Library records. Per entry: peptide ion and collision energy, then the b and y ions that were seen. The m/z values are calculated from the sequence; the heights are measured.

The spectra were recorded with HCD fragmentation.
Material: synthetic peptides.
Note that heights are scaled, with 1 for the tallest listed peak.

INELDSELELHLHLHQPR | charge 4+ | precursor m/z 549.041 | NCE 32
175.1190|0.139 = y1; 228.1343|0.374 = b2; 269.1483|0.045 = y4²⁺; 272.1717|0.261 = y2; 357.1768|0.233 = b3; 384.2246|0.033 = y9³⁺; 394.2197|0.037 = y6²⁺; 400.2303|0.134 = y3
450.7617|0.117 = y7²⁺; 464.9335|0.048 = y11³⁺; 507.9477|0.036 = y12³⁺; 519.2912|0.284 = y8²⁺; 536.9584|0.056 = y13³⁺; 537.2892|0.432 = y4; 575.3007|0.295 = y14³⁺; 575.8333|0.439 = y9²⁺
612.9954|0.036 = y15³⁺; 640.3546|0.487 = y10²⁺; 647.3197|0.029 = b11²⁺; 696.8966|0.665 = y11²⁺; 761.4178|0.268 = y12²⁺; 787.4322|0.424 = y6; 804.9339|0.551 = y13²⁺; 862.4474|1.000 = y14²⁺
900.5162|0.203 = y7; 918.9894|0.407 = y15²⁺; 1037.5752|0.096 = y8

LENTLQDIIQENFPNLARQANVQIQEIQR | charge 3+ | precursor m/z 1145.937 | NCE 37
175.1190|0.720 = y1; 243.1339|0.714 = b2; 303.1775|0.158 = y2; 357.1768|0.802 = b3; 416.2616|0.419 = y3; 458.2245|0.400 = b4; 545.3042|0.158 = y4; 571.3086|0.166 = b5
673.3628|0.202 = y5; 741.9104|0.078 = y12²⁺; 777.4290|0.112 = y13²⁺; 786.4468|0.144 = y6; 814.3941|0.136 = b7; 833.9710|0.088 = y14²⁺; 914.5054|0.256 = y7; 939.5189|0.706 = y16²⁺
1013.0530|0.372 = y17²⁺; 1013.5738|0.556 = y8; 1070.0745|0.507 = y18²⁺; 1127.6167|0.247 = y9; 1134.5958|0.371 = y19²⁺; 1198.6251|1.000 = y20²⁺; 1198.6538|1.000 = y10; 1255.1671|0.900 = y21²⁺
1311.7091|0.549 = y22²⁺; 1326.7124|0.242 = y11; 1369.2227|0.479 = y23²⁺; 1433.2520|0.287 = y24²⁺; 1489.7939|0.099 = y25²⁺

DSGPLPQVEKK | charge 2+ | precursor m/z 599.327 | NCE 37
147.1128|0.069 = y1; 203.0663|0.038 = b2; 260.0877|0.020 = b3; 275.2078|0.125 = y2; 357.1405|0.125 = b4; 364.7187|0.119 = y6²⁺; 404.2504|0.077 = y3; 421.2607|0.012 = y7²⁺
469.7871|0.046 = y8²⁺; 470.2245|0.031 = b5; 498.2979|0.050 = y9²⁺; 503.3188|0.106 = y4; 541.8138|0.021 = y10²⁺; 631.3774|0.039 = y5; 728.4301|1.000 = y6; 794.4043|0.003 = b8
841.5142|0.085 = y7; 938.5670|0.069 = y8; 995.5884|0.052 = y9

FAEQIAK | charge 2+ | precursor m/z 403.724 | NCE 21
147.1128|0.106 = y1; 218.1499|0.098 = y2; 219.1128|0.446 = b2; 330.1898|0.020 = y6²⁺; 331.2340|0.056 = y3; 348.1554|0.037 = b3; 459.2926|0.103 = y4; 476.2140|0.028 = b4
588.3351|1.000 = y5; 659.3723|0.698 = y6

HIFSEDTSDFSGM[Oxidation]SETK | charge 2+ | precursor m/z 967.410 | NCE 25
147.1128|0.079 = y1; 248.1605|0.212 = y2; 251.1503|1.000 = b2; 398.2187|0.191 = b3; 464.2351|0.063 = y4; 485.2507|0.078 = b4; 614.2933|0.092 = b5; 668.2920|0.056 = y6
729.3203|0.188 = b6; 755.3240|0.087 = y7; 830.3679|0.069 = b7; 898.8802|0.087 = y16²⁺; 902.3924|0.197 = y8; 1017.4194|0.097 = y9; 1032.4269|0.152 = b9; 1104.4514|0.055 = y10
1179.4952|0.064 = b10; 1205.4990|0.132 = y11; 1320.5260|0.114 = y12; 1449.5686|0.080 = y13; 1536.6006|0.219 = y14; 1683.6691|0.983 = y15; 1686.6588|0.073 = b15; 1796.7531|0.072 = y16

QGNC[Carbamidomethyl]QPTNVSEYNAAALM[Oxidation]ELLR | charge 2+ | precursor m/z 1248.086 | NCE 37
175.1190|0.481 = y1; 186.0873|0.150 = b2; 288.2030|0.150 = y2; 300.1302|1.000 = b3; 401.2871|0.360 = y3; 460.1609|0.335 = b4; 530.3297|0.207 = y4; 588.2195|0.093 = b5
677.3651|0.084 = y5; 790.4492|0.096 = y6; 861.4863|0.150 = y7; 932.5234|0.128 = y8; 1003.5605|0.106 = y9; 1117.6034|0.108 = y10; 1280.6667|0.123 = y11; 1409.7094|0.070 = y12
1496.7413|0.257 = y13

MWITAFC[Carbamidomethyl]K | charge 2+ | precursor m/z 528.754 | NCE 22
147.1128|0.019 = y1; 307.1435|0.029 = y2; 318.1271|0.763 = b2; 370.1940|0.012 = y6²⁺; 431.2112|0.126 = b3; 454.2119|0.062 = y3; 463.2336|0.063 = y7²⁺; 525.2490|0.107 = y4
532.2588|0.039 = b4; 603.2960|0.015 = b5; 626.2966|0.470 = y5; 739.3807|1.000 = y6; 750.3643|0.006 = b6; 910.3950|0.013 = b7; 925.4600|0.212 = y7

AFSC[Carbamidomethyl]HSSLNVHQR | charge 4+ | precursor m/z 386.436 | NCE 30
175.1190|0.353 = y1; 219.1128|0.139 = b2; 220.6219|0.306 = y3²⁺; 270.1561|0.098 = y4²⁺; 303.1775|0.514 = y2; 327.1775|0.111 = y5²⁺; 359.8564|0.269 = y9³⁺; 383.7196|0.103 = y6²⁺
413.2000|0.205 = y10³⁺; 427.2356|0.035 = y7²⁺; 440.2365|1.000 = y3; 442.2107|0.363 = y11³⁺; 470.7516|0.275 = y8²⁺; 491.2335|0.090 = y12³⁺; 539.2811|0.593 = y9²⁺; 653.3478|0.410 = y5
662.8124|0.051 = y11²⁺; 766.4318|0.080 = y6; 853.4639|0.157 = y7; 940.4959|0.262 = y8